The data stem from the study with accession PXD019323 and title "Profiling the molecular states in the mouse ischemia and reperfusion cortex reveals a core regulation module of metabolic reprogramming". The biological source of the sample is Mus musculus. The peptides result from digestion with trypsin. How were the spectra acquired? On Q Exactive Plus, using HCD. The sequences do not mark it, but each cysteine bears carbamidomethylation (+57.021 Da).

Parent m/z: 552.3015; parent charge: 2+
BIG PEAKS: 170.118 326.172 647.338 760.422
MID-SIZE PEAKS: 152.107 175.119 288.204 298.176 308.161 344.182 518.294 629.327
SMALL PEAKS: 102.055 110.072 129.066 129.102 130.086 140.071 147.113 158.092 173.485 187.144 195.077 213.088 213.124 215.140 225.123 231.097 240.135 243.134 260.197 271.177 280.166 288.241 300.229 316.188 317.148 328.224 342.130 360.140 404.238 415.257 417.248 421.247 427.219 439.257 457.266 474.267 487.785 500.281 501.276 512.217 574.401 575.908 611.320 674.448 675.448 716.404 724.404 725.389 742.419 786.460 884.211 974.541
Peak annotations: 175.119 [y1 +R], 288.204 [y2 +L], 417.248 [y3 +E], 518.294 [y4 +T], 647.338 [y5 +E], 760.422 [y6 +I], 487.785 [y7^2 +K[+86.0368]], 344.182 [b2 +EK[+86.0368]], 457.266 [b3 +I], 158.092 [y1-NH3], 271.177 [y2-NH3], 500.281 [y4-H2O], 629.327 [y5-H2O], 326.172 [b2-H2O], 439.257 [b3-H2O], 102.055 [a1], 316.188 [a2], 213.088 [int(ET-H2O)], 215.140 [int(IE-CO)], 225.123 [int(IE-H2O)], 231.097 [int(ET)], 243.134 [int(IE)], 300.229 [int(K[+86.0368]I-CO)], 328.224 [int(K[+86.0368]I)], 342.130 [int(ETE-H2O)], 360.140 [int(ETE)]
Best match: EK[+86.0368]IETELR (very likely)
Theoretical neutral mass: 1102.5870 Da
Backbone bonds with an ion: 7 of 7
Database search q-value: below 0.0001
Neutral mass: 1102.588 Da